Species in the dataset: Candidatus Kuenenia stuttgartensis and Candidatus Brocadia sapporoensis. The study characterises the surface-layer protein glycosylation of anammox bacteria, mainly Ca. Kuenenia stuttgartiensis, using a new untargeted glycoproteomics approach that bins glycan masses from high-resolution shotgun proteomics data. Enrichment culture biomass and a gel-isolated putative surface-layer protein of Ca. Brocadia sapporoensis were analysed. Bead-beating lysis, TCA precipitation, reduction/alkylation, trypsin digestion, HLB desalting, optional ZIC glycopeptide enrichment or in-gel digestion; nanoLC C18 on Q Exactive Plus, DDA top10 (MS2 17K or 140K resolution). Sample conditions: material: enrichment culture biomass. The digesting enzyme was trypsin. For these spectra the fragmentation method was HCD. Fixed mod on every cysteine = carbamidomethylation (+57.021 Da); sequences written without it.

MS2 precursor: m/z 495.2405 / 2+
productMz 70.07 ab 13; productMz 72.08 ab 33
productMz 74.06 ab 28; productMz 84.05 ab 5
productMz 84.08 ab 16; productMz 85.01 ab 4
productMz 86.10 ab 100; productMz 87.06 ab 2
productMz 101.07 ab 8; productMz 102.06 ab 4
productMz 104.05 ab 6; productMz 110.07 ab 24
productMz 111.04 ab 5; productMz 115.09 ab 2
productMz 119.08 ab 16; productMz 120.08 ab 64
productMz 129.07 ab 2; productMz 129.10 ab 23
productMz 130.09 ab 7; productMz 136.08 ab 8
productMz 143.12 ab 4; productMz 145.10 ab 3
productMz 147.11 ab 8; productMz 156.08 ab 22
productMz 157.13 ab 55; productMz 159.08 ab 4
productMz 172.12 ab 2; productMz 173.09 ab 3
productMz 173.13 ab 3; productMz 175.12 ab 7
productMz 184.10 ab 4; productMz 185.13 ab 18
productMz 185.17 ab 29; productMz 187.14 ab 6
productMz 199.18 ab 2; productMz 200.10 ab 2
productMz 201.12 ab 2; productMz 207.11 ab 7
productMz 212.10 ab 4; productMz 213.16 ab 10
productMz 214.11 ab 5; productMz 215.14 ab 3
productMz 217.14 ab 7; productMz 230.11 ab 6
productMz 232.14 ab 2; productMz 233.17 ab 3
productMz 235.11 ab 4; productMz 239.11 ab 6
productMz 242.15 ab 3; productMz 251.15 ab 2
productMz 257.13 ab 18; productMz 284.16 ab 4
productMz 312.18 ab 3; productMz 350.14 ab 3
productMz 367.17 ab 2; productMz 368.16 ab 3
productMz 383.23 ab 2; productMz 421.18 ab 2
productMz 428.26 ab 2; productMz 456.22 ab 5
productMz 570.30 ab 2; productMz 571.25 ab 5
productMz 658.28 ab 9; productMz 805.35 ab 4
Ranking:
* ALFSDAQTH (99%)
Modifications: none | Elemental formula: C43H64N12O15 | Precursor error: +5.1 ppm | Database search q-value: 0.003 | Termini: one end was not made by the enzyme
Ion assignments:
T immonium: 74.06
Q-NH3 immonium: 84.05
L/I immonium: 86.10
Q immonium: 101.07
H immonium: 110.07
F immonium: 120.08
y1+: 156.08
a2+: 157.13
b2+: 185.13
int. AQ: 200.10
int. FS-CO: 207.11
int. QT-H2O: 212.10
int. QT: 230.11
int. FS: 235.11
y2-H2O+: 239.11
y2+: 257.13
int. FSD: 350.14
y3-H2O+: 367.17
y3-NH3+: 368.16
y4+: 456.22
y5+: 571.25
y6+: 658.28
y7+: 805.35